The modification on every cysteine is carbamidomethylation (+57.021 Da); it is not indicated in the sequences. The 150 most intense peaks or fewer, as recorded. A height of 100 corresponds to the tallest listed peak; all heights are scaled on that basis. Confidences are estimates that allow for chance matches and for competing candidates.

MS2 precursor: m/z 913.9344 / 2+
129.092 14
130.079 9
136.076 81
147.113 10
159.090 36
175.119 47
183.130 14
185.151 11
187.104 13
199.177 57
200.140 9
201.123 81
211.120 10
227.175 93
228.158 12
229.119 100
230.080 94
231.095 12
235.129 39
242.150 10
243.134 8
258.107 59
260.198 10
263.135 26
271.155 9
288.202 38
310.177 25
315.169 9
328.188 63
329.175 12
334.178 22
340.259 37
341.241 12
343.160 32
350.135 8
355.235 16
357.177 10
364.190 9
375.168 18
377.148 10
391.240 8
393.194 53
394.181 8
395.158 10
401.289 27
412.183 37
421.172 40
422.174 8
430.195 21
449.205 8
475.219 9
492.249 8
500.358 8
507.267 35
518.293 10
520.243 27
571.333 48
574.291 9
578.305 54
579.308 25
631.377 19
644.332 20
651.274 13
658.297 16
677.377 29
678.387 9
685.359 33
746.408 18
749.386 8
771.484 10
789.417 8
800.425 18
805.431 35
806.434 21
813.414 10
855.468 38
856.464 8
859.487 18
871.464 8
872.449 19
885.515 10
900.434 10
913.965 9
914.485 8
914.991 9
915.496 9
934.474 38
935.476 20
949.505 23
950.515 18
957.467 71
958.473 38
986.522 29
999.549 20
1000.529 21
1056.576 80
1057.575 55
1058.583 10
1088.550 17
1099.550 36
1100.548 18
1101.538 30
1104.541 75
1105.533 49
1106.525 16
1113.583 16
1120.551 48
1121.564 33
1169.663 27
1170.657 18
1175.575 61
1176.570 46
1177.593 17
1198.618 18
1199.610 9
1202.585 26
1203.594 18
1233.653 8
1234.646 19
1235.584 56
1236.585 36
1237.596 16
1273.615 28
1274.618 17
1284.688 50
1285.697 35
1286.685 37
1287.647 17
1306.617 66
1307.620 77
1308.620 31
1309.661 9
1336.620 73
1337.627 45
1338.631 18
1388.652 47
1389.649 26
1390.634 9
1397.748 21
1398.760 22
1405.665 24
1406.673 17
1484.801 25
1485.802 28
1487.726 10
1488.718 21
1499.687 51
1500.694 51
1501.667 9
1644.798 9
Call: EVVYTDWEQVANFAR (confident)
Modified residues: none
Molecular formula: C83H119N21O26
Precursor error: -5.1 ppm
Explained intensity: 28%
Bond coverage: 11 of 14
Protein's organism: Escherichia coli
Observed mass: 1825.854 Da
Order not shown by the fragments: E1-V2, N12-A14
What each peak is: immonium Y (136.08) | immonium W (159.09) | y1 (175.12) | a2 (201.12) | b2 (229.12) | b3-H2O (310.18) | b3 (328.19) | int EQV (357.18) | int VYT (364.19) | y4 (507.27) | b5-H2O (574.29) | y5 (578.31) | y5 isotope (579.31) | y6 (677.38) | y7 (805.43) | y7 isotope (806.43) | y8 (934.47) | y8 isotope (935.48) | y9 (1120.55) | y9 isotope (1121.56) | y10 (1235.58) | y10 isotope (1236.59) | y10 2nd isotope (1237.60) | y11 (1336.62) | y11 isotope (1337.63) | y11 2nd isotope (1338.63) | y12 (1499.69) | y12 isotope (1500.69)

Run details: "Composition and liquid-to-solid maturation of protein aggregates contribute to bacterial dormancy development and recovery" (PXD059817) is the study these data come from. The sample was sourced from Escherichia coli. Proteolytic enzyme: trypsin. The instrument used was Q Exactive HF.